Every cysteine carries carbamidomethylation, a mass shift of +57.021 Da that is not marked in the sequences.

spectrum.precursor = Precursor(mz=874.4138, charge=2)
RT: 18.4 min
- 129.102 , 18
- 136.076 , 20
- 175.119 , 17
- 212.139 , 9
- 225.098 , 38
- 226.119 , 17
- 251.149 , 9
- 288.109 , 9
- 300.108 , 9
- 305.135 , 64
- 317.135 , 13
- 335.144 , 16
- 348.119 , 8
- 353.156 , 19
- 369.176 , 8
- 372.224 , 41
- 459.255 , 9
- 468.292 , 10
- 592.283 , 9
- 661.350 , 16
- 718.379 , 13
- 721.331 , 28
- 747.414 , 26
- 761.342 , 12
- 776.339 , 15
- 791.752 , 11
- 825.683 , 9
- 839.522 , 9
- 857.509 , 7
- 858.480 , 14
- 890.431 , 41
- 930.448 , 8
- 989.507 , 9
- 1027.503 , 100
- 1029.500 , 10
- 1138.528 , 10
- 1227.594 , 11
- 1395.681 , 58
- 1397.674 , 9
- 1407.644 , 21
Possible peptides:
#1 HSQPAAEPGPDTTSPQK [firm]
Modifications: none | Precursor error: -2.4 ppm | Intensity explained: 51% | Bonds covered: 8 of 16 | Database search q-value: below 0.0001 | Protein: Ubiquitin associated protein 2 (A0A5K4F6F3) | Taxon: Schistosoma mansoni | Measured neutral mass: 1746.813 Da | Residues the ladder does not order: H1-S2, P4-A6, G9-D11, P15-K17
Fragment matches: y3 (372.224); y4 (459.255); y6 (661.350); y9 (930.448); y10 (1027.503); y14 (1395.681); b2 (225.098); b3 (353.156); b6 (592.283); b7 (721.331); y1-H2O (129.102); y11-H2O (1138.528); b3-H2O (335.144); QP internal (226.119); PAAE internal (369.176)

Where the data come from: Sampled organism(s): Schistosoma mansoni. Adult worms perfused from mice at 45 days, fixed in RNAlater, microdissected; sonicated, RapiGest denaturation, reduction/alkylation, trypsin digestion; nano-LC-MS/MS DDA on Q Exactive HF, Orbitrap Fusion (CID/HCD) or Q Exactive (geLC). Conditions of this sample: material: male posterior third (back end); time: adult, 45 days after mouse infection; sex: male. Digested with trypsin.